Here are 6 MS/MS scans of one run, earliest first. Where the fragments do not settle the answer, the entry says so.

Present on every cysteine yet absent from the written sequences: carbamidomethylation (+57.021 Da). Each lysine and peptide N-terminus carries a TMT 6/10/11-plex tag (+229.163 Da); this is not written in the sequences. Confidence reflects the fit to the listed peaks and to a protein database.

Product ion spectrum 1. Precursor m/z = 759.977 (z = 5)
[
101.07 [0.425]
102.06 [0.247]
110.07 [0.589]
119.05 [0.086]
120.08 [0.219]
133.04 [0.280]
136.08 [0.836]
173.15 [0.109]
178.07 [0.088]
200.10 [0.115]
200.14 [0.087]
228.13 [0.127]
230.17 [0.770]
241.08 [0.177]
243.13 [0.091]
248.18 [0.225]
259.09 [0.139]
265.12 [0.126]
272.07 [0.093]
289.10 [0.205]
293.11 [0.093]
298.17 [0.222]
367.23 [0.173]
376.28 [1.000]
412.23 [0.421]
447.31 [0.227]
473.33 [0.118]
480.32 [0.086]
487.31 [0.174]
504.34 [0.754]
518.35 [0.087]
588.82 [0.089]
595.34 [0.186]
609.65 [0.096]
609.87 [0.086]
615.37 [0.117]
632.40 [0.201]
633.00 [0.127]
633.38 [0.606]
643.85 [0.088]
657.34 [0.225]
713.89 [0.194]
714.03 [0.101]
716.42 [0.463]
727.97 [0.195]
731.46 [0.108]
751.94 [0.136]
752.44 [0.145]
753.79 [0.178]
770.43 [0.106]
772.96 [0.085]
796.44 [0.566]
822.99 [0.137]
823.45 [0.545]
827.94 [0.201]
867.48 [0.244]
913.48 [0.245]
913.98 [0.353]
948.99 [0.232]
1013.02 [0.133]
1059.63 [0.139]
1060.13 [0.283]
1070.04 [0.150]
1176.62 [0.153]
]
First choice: HIDIDPANAHILDGNAQNLEEECQAYEQK picked at isotope +2, 0.95
Backbone bonds with an ion: 18 of 28
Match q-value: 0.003
Source protein: Glucosamine-6-phosphate isomerase (gnpda2, A0A669CLH9)
Matched peaks:
[
101.07 [0.425] immonium Q
102.06 [0.247] immonium E
110.07 [0.589] immonium H
119.05 [0.086] unassigned
120.08 [0.219] unassigned
133.04 [0.280] immonium C(cam)
136.08 [0.836] immonium Y
173.15 [0.109] unassigned
178.07 [0.088] unassigned
200.10 [0.115] internal AQ
200.14 [0.087] internal NL-CO
228.13 [0.127] internal NL
230.17 [0.770] tag ion
241.08 [0.177] internal EE-H2O
243.13 [0.091] internal LE
248.18 [0.225] unassigned
259.09 [0.139] internal EE
265.12 [0.126] internal YE-CO
272.07 [0.093] unassigned
289.10 [0.205] internal CQ
293.11 [0.093] internal YE
298.17 [0.222] b3++
367.23 [0.173] b1
376.28 [1.000] y1
412.23 [0.421] b5++
447.31 [0.227] unassigned
473.33 [0.118] unassigned
480.32 [0.086] b2
487.31 [0.174] y2-NH3
504.34 [0.754] y2
518.35 [0.087] unassigned
588.82 [0.089] b9++
595.34 [0.186] b3
609.65 [0.096] unassigned
609.87 [0.086] unassigned
615.37 [0.117] y3-H2O
632.40 [0.201] unassigned
633.00 [0.127] b16+++
633.38 [0.606] y3
643.85 [0.088] unassigned
657.34 [0.225] b10++
713.89 [0.194] b11++
714.03 [0.101] unassigned
716.42 [0.463] unassigned
727.97 [0.195] unassigned
731.46 [0.108] unassigned
751.94 [0.136] unassigned
752.44 [0.145] unassigned
753.79 [0.178] unassigned
770.43 [0.106] b12++
772.96 [0.085] unassigned
796.44 [0.566] y4
822.99 [0.137] unassigned
823.45 [0.545] b5
827.94 [0.201] b13++
867.48 [0.244] y5
913.48 [0.245] b15++
913.98 [0.353] b15++ isotope
948.99 [0.232] b16++
1013.02 [0.133] b17++
1059.63 [0.139] unassigned
1060.13 [0.283] unassigned
1070.04 [0.150] b18++
1176.62 [0.153] b9
]

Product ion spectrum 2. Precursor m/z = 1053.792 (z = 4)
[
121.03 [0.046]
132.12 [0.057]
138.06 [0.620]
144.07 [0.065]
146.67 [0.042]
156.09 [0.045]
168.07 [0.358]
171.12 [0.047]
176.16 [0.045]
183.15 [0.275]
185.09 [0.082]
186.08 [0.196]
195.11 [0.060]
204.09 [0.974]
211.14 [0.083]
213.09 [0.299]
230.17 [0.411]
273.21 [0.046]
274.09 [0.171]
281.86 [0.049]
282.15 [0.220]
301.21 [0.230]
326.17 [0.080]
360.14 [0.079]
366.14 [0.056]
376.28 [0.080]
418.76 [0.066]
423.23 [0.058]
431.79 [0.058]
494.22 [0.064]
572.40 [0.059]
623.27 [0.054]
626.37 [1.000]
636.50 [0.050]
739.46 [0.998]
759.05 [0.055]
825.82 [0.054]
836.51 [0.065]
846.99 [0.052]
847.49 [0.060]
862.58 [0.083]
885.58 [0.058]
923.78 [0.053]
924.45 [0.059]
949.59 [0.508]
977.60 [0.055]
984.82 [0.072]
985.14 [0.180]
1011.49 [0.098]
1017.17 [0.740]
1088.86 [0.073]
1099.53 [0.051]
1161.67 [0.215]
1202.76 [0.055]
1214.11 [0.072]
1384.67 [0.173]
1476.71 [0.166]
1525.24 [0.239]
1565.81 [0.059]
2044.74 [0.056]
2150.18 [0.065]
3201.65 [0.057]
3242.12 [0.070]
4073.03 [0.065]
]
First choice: APLDIPIPDPPSPEDEEMETDKNEDDEKK picked at isotope +2, 0.90
Backbone bonds with an ion: 13 of 28
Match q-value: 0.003
Source protein: Proteasome activator complex subunit 2 (PSME2, I3JHK6)
Matched peaks:
[
121.03 [0.046] unassigned
132.12 [0.057] unassigned
138.06 [0.620] unassigned
144.07 [0.065] unassigned
146.67 [0.042] unassigned
156.09 [0.045] unassigned
168.07 [0.358] unassigned
171.12 [0.047] unassigned
176.16 [0.045] unassigned
183.15 [0.275] internal PL-CO
185.09 [0.082] internal PS
186.08 [0.196] unassigned
195.11 [0.060] internal PP
204.09 [0.974] unassigned
211.14 [0.083] internal PL
213.09 [0.299] internal PD
230.17 [0.411] tag ion
273.21 [0.046] a1
274.09 [0.171] unassigned
281.86 [0.049] unassigned
282.15 [0.220] internal PPS
301.21 [0.230] b1
326.17 [0.080] internal PLD
360.14 [0.079] unassigned
366.14 [0.056] unassigned
376.28 [0.080] y1
418.76 [0.066] unassigned
423.23 [0.058] internal PIPD
431.79 [0.058] y3++
494.22 [0.064] internal PDPPS
572.40 [0.059] unassigned
623.27 [0.054] internal PPSPED
626.37 [1.000] b4
636.50 [0.050] unassigned
739.46 [0.998] b5
759.05 [0.055] unassigned
825.82 [0.054] unassigned
836.51 [0.065] b6
846.99 [0.052] y8++
847.49 [0.060] y8++ isotope
862.58 [0.083] y3
885.58 [0.058] unassigned
923.78 [0.053] unassigned
924.45 [0.059] unassigned
949.59 [0.508] b7
977.60 [0.055] y4
984.82 [0.072] y19+++
985.14 [0.180] y19+++ isotope
1011.49 [0.098] unassigned
1017.17 [0.740] y20+++
1088.86 [0.073] unassigned
1099.53 [0.051] unassigned
1161.67 [0.215] b9
1202.76 [0.055] unassigned
1214.11 [0.072] y14++
1384.67 [0.173] y17++
1476.71 [0.166] y19++
1525.24 [0.239] y20++
1565.81 [0.059] unassigned
2044.74 [0.056] unassigned
2150.18 [0.065] unassigned
3201.65 [0.057] unassigned
3242.12 [0.070] unassigned
4073.03 [0.065] unassigned
]

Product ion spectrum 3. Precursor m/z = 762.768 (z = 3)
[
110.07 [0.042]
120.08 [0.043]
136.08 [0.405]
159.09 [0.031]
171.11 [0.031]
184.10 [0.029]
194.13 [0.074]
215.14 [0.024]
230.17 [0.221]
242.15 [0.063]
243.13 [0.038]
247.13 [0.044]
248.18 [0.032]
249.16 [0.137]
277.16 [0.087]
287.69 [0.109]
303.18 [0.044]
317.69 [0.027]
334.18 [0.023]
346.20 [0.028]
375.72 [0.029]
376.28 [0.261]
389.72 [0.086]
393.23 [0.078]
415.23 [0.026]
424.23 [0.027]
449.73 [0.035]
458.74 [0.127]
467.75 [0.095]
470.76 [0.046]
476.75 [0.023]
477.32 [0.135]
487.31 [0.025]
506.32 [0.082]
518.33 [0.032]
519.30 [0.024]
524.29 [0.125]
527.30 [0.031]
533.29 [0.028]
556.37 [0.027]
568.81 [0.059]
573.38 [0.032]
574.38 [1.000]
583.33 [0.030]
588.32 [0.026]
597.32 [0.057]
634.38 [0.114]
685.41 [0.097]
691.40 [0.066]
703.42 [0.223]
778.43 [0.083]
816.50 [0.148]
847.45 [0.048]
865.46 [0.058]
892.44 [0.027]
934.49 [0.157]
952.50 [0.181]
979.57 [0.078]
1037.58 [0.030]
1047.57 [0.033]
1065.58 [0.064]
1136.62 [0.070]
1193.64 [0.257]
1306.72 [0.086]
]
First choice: YLQGSSSIAGLYLEPTK picked at isotope +1, 0.99
Backbone bonds with an ion: 16 of 16
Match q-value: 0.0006
Source protein: Plectin b (plecb, A0A669E617)
Matched peaks:
[
110.07 [0.042] unassigned
120.08 [0.043] unassigned
136.08 [0.405] immonium Y
159.09 [0.031] unassigned
171.11 [0.031] internal GL
184.10 [0.029] unassigned
194.13 [0.074] unassigned
215.14 [0.024] internal LE-CO
230.17 [0.221] tag ion
242.15 [0.063] internal LQ
243.13 [0.038] internal LE
247.13 [0.044] unassigned
248.18 [0.032] unassigned
249.16 [0.137] internal LY-CO
277.16 [0.087] internal LY
287.69 [0.109] y3++
303.18 [0.044] unassigned
317.69 [0.027] unassigned
334.18 [0.023] internal GLY
346.20 [0.028] unassigned
375.72 [0.029] unassigned
376.28 [0.261] y1
389.72 [0.086] unassigned
393.23 [0.078] b1
415.23 [0.026] unassigned
424.23 [0.027] unassigned
449.73 [0.035] unassigned
458.74 [0.127] unassigned
467.75 [0.095] unassigned
470.76 [0.046] unassigned
476.75 [0.023] unassigned
477.32 [0.135] y2
487.31 [0.025] unassigned
506.32 [0.082] b2
518.33 [0.032] unassigned
519.30 [0.024] unassigned
524.29 [0.125] unassigned
527.30 [0.031] unassigned
533.29 [0.028] unassigned
556.37 [0.027] y3-H2O
568.81 [0.059] unassigned
573.38 [0.032] unassigned
574.38 [1.000] y3
583.33 [0.030] unassigned
588.32 [0.026] unassigned
597.32 [0.057] unassigned
634.38 [0.114] b3
685.41 [0.097] y4-H2O
691.40 [0.066] b4
703.42 [0.223] y4
778.43 [0.083] b5
816.50 [0.148] y5
847.45 [0.048] b6-H2O
865.46 [0.058] b6
892.44 [0.027] unassigned
934.49 [0.157] b7-H2O
952.50 [0.181] b7
979.57 [0.078] y6
1037.58 [0.030] a8
1047.57 [0.033] b8-H2O
1065.58 [0.064] b8
1136.62 [0.070] b9
1193.64 [0.257] b10
1306.72 [0.086] b11
]

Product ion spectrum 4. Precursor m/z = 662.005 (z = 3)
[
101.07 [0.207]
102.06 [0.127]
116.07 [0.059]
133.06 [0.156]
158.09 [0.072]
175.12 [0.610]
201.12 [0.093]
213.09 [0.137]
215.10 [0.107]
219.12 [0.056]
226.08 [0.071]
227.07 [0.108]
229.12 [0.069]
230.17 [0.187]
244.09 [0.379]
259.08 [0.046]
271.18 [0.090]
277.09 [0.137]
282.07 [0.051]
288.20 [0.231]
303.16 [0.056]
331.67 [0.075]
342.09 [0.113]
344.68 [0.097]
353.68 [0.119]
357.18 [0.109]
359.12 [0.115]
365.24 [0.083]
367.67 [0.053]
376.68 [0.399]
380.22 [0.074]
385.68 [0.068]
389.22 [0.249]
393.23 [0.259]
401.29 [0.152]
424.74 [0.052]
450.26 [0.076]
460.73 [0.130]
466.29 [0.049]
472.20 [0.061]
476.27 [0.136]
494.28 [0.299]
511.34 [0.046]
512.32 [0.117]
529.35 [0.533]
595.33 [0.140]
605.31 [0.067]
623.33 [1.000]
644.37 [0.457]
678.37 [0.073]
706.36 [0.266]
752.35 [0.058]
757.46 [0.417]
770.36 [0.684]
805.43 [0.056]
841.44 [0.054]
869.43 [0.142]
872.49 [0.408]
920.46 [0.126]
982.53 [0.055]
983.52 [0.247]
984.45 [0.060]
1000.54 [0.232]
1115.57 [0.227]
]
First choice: YTEM(ox)VDQDLDQLLR, 0.75
Matched peaks:
[
101.07 [0.207] immonium Q
102.06 [0.127] immonium E
116.07 [0.059] unassigned
133.06 [0.156] unassigned
158.09 [0.072] y1-NH3
175.12 [0.610] y1
201.12 [0.093] internal DL-CO
213.09 [0.137] unassigned
215.10 [0.107] internal VD
219.12 [0.056] unassigned
226.08 [0.071] unassigned
227.07 [0.108] unassigned
229.12 [0.069] internal DL
230.17 [0.187] tag ion
244.09 [0.379] internal DQ
259.08 [0.046] internal EM(ox)-H2O
271.18 [0.090] y2-NH3
277.09 [0.137] internal EM(ox)
282.07 [0.051] unassigned
288.20 [0.231] y2
303.16 [0.056] unassigned
331.67 [0.075] unassigned
342.09 [0.113] unassigned
344.68 [0.097] unassigned
353.68 [0.119] unassigned
357.18 [0.109] internal QDL
359.12 [0.115] internal DQD
365.24 [0.083] a1
367.67 [0.053] unassigned
376.68 [0.399] unassigned
380.22 [0.074] unassigned
385.68 [0.068] unassigned
389.22 [0.249] unassigned
393.23 [0.259] b1
401.29 [0.152] y3
424.74 [0.052] unassigned
450.26 [0.076] unassigned
460.73 [0.130] unassigned
466.29 [0.049] a2
472.20 [0.061] internal DQDL
476.27 [0.136] b2-H2O
494.28 [0.299] b2
511.34 [0.046] y4-H2O
512.32 [0.117] y4-NH3
529.35 [0.533] y4
595.33 [0.140] a3
605.31 [0.067] b3-H2O
623.33 [1.000] b3
644.37 [0.457] y5
678.37 [0.073] unassigned
706.36 [0.266] b4-CH4SO
752.35 [0.058] b4-H2O
757.46 [0.417] y6
770.36 [0.684] b4
805.43 [0.056] b5-CH4SO
841.44 [0.054] a5
869.43 [0.142] b5
872.49 [0.408] y7
920.46 [0.126] b6-CH4SO
982.53 [0.055] y8-H2O
983.52 [0.247] y8-NH3
984.45 [0.060] b6
1000.54 [0.232] y8
1115.57 [0.227] y9
]

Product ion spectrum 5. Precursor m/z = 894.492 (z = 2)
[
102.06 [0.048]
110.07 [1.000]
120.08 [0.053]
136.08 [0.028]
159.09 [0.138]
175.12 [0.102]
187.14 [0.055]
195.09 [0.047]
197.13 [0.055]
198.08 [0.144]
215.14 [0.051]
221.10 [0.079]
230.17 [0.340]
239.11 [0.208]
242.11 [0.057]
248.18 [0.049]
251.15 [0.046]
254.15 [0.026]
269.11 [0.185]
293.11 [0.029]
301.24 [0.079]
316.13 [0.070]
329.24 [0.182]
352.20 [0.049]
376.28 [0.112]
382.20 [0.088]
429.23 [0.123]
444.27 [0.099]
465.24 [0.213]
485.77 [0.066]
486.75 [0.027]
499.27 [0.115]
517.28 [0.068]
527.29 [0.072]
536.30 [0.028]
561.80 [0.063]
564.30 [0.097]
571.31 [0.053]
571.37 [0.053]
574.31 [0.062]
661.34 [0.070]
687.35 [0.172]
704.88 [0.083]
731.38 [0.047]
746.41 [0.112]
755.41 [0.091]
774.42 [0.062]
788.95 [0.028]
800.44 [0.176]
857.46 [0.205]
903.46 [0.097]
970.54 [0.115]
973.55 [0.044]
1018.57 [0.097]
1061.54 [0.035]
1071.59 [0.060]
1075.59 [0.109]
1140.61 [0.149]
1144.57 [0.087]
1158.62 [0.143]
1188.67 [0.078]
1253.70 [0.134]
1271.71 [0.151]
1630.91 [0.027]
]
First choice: VDENIGLTSLHTLF, 0.99
Backbone bonds with an ion: 11 of 13
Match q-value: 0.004
Source protein: Myeloid-specific peroxidase (mpx, I3J6I9)
Cleavage: one end was not made by the enzyme
Matched peaks:
[
102.06 [0.048] immonium E
110.07 [1.000] immonium H
120.08 [0.053] immonium F
136.08 [0.028] unassigned
159.09 [0.138] unassigned
175.12 [0.102] unassigned
187.14 [0.055] internal LT-CO
195.09 [0.047] unassigned
197.13 [0.055] internal LT-H2O
198.08 [0.144] unassigned
215.14 [0.051] internal LT
221.10 [0.079] internal HT-H2O
230.17 [0.340] tag ion
239.11 [0.208] internal HT
242.11 [0.057] unassigned
248.18 [0.049] unassigned
251.15 [0.046] internal LH
254.15 [0.026] unassigned
269.11 [0.185] unassigned
293.11 [0.029] unassigned
301.24 [0.079] a1
316.13 [0.070] unassigned
329.24 [0.182] b1
352.20 [0.049] internal LHT
376.28 [0.112] unassigned
382.20 [0.088] unassigned
429.23 [0.123] unassigned
444.27 [0.099] b2
465.24 [0.213] unassigned
485.77 [0.066] y9-H2O++
486.75 [0.027] unassigned
499.27 [0.115] y4-H2O
517.28 [0.068] y4
527.29 [0.072] unassigned
536.30 [0.028] unassigned
561.80 [0.063] unassigned
564.30 [0.097] unassigned
571.31 [0.053] unassigned
571.37 [0.053] unassigned
574.31 [0.062] unassigned
661.34 [0.070] unassigned
687.35 [0.172] b4
704.88 [0.083] b11++
731.38 [0.047] unassigned
746.41 [0.112] b12-H2O++
755.41 [0.091] b12++
774.42 [0.062] unassigned
788.95 [0.028] unassigned
800.44 [0.176] b5
857.46 [0.205] b6
903.46 [0.097] unassigned
970.54 [0.115] b7
973.55 [0.044] unassigned
1018.57 [0.097] unassigned
1061.54 [0.035] unassigned
1071.59 [0.060] b8
1075.59 [0.109] unassigned
1140.61 [0.149] b9-H2O
1144.57 [0.087] unassigned
1158.62 [0.143] b9
1188.67 [0.078] unassigned
1253.70 [0.134] b10-H2O
1271.71 [0.151] b10
1630.91 [0.027] unassigned
]

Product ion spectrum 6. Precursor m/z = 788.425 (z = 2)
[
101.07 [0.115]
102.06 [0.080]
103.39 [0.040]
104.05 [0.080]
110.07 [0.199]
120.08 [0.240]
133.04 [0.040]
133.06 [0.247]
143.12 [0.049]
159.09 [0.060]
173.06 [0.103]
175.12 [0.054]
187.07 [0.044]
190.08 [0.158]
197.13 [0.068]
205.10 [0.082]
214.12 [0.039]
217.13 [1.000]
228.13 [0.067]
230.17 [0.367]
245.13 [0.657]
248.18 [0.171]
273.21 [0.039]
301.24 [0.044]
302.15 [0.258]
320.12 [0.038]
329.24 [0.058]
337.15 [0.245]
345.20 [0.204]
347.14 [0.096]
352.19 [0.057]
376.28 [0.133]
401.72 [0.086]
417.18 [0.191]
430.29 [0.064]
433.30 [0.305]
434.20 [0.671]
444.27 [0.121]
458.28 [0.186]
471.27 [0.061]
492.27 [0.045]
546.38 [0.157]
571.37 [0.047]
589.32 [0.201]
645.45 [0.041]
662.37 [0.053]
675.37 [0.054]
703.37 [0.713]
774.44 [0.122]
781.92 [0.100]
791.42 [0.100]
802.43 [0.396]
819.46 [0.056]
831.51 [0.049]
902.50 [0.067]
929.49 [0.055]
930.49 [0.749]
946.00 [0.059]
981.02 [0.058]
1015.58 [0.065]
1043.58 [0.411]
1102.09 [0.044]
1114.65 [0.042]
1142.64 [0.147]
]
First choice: DIMNVQLVPFGN, 0.99
Backbone bonds with an ion: 11 of 11
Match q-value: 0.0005
Source protein: Gamma-interferon-inducible lysosomal thiol reductase (A0A088PYZ7)
Cleavage: one end was not made by the enzyme
Matched peaks:
[
101.07 [0.115] immonium Q
102.06 [0.080] unassigned
103.39 [0.040] unassigned
104.05 [0.080] immonium M
110.07 [0.199] unassigned
120.08 [0.240] immonium F
133.04 [0.040] unassigned
133.06 [0.247] y1
143.12 [0.049] unassigned
159.09 [0.060] unassigned
173.06 [0.103] y2-NH3
175.12 [0.054] unassigned
187.07 [0.044] unassigned
190.08 [0.158] y2
197.13 [0.068] internal VP
205.10 [0.082] internal FG
214.12 [0.039] internal NV
217.13 [1.000] internal PF-CO
228.13 [0.067] internal VQ
230.17 [0.367] tag ion
245.13 [0.657] internal PF
248.18 [0.171] unassigned
273.21 [0.039] unassigned
301.24 [0.044] unassigned
302.15 [0.258] internal PFG
320.12 [0.038] y3-NH3
329.24 [0.058] unassigned
337.15 [0.245] y3
345.20 [0.204] b1
347.14 [0.096] unassigned
352.19 [0.057] unassigned
376.28 [0.133] unassigned
401.72 [0.086] unassigned
417.18 [0.191] y4-NH3
430.29 [0.064] a2
433.30 [0.305] unassigned
434.20 [0.671] y4
444.27 [0.121] unassigned
458.28 [0.186] b2
471.27 [0.061] unassigned
492.27 [0.045] unassigned
546.38 [0.157] unassigned
571.37 [0.047] unassigned
589.32 [0.201] b3
645.45 [0.041] unassigned
662.37 [0.053] unassigned
675.37 [0.054] a4
703.37 [0.713] b4
774.44 [0.122] a5
781.92 [0.100] unassigned
791.42 [0.100] unassigned
802.43 [0.396] b5
819.46 [0.056] unassigned
831.51 [0.049] unassigned
902.50 [0.067] a6
929.49 [0.055] unassigned
930.49 [0.749] b6
946.00 [0.059] unassigned
981.02 [0.058] unassigned
1015.58 [0.065] a7
1043.58 [0.411] b7
1102.09 [0.044] unassigned
1114.65 [0.042] a8
1142.64 [0.147] b8
]

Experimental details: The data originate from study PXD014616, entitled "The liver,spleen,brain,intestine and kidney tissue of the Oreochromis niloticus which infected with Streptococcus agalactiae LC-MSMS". The sample is from Oreochromis niloticus niloticus. Nile tilapia were infected with a virulent Streptococcus agalactiae strain (HN016) or its attenuated passage-derived strain (YM001), alongside uninfected controls, to study how the pathogen causes acute meningitis. Host tissues were analysed by TMT-labelled quantitative proteomics with high-pH peptide fractionation. Conditions of this sample: fraction: 5. The digestion used trypsin. Peptides were fragmented with HCD and the spectra were recorded on Q Exactive.